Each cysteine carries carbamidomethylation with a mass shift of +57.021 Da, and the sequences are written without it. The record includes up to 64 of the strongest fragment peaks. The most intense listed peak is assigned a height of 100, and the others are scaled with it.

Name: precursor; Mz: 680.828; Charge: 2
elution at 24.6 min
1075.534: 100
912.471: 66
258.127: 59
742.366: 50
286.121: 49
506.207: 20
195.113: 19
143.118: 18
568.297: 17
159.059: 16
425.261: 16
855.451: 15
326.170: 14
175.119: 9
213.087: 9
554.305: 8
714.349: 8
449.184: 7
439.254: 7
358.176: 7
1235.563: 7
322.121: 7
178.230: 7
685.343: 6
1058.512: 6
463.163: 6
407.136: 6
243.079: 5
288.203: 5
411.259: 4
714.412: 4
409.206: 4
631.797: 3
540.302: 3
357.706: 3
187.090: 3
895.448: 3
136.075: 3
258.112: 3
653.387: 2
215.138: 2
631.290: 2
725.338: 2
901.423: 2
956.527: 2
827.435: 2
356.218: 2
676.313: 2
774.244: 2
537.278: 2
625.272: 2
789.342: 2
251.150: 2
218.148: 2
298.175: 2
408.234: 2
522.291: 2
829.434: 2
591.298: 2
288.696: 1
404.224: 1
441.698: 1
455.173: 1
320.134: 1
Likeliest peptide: (+26)-VCYGLGMEHLR
ID confidence: highly likely
Modified residues: an acetaldehyde adduct on the N-terminus
Calculated mass: 1359.6428 Da
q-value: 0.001
Taxon: Homo sapiens
Residues the ladder does not order: none
Peak annotations: 1075.534 (y9), 912.471 (y8), 258.127 (a2), 742.366 (y6), 286.121 (b2), 506.207 (b4), 425.261 (y3), 855.451 (y7), 175.119 (y1), 554.305 (y4), 449.184 (b3), 1235.563 (y10), 685.343 (y5), 1058.512 (y9-NH3), 288.203 (y2), 895.448 (y8-NH3), 136.075 (imm(Y)), 725.338 (y6-NH3), 676.313 (b6), 537.278 (y4-NH3), 789.342 (b7-H2O), 251.150 (int(HL)), 408.234 (y3-NH3), 455.173 (int(GMEH))

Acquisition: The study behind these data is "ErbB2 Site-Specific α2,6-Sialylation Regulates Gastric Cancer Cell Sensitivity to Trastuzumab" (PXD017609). Organism of origin: Homo sapiens. Conditions of this sample: material: ErbB2 immunoprecipitate, gel band. Proteins were subjected to digestion with trypsin. Spectra were acquired by HCD fragmentation; the instrument was Orbitrap Fusion.